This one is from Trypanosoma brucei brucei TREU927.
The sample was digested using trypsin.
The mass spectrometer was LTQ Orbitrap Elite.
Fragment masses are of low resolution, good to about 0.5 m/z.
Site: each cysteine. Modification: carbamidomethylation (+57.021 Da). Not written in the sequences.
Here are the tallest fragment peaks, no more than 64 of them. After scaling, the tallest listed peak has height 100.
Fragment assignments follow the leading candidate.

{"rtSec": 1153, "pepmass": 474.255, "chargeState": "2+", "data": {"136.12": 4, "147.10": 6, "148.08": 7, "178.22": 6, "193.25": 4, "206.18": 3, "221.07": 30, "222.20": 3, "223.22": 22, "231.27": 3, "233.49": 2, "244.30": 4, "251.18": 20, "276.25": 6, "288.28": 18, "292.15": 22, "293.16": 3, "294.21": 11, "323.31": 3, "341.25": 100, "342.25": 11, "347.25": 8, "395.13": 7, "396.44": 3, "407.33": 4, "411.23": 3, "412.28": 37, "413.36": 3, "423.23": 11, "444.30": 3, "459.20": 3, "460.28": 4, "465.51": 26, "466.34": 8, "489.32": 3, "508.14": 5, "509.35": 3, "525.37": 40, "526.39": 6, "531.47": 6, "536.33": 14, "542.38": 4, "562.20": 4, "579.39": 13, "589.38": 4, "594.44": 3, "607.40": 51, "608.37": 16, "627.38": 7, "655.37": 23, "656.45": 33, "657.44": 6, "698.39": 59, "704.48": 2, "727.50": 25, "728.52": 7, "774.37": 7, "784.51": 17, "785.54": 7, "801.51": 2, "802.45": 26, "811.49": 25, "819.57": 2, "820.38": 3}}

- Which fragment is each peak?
  147.10 [y1], 193.25 [a2], 221.07 [b2], 244.30 [y2], 292.15 [b3], 323.31 [y3-H2O], 341.25 [y3], 412.28 [y4], 413.36 [y4 isotope], 423.23 [b4], 465.51 [precursor-H2O++], 525.37 [y5], 526.39 [y5 isotope], 536.33 [b5], 579.39 [a6], 589.38 [b6-H2O], 607.40 [b6], 608.37 [b6 isotope], 656.45 [y6], 657.44 [y6 isotope], 704.48 [b7], 727.50 [y7], 728.52 [y7 isotope], 784.51 [y8], 785.54 [y8 isotope], 801.51 [b8]

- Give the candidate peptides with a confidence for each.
  YGAMLAPPK - 0.99